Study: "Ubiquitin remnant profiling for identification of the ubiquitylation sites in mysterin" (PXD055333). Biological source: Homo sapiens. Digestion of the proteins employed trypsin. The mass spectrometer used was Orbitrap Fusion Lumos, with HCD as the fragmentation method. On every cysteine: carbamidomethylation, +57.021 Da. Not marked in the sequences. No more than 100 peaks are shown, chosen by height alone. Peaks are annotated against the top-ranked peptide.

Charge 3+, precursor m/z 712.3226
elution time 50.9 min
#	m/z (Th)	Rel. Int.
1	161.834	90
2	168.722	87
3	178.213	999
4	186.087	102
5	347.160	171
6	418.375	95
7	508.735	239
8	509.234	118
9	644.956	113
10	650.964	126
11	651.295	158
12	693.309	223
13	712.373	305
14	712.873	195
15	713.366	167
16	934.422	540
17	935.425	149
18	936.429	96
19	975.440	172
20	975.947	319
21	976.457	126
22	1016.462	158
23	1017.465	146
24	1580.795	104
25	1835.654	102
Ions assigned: [(693.309, "y5+"), (347.160, "y5++"), (934.422, "y8+ +PGS"), (975.440, "y15++"), (186.087, "b2+ +AN"), (935.425, "y8+ iso1"), (936.429, "y8+ iso2"), (975.947, "y15++ iso1")]
Rank 1: ANPYK[GG]HFNDPGSPCFNR
Certainty: toss-up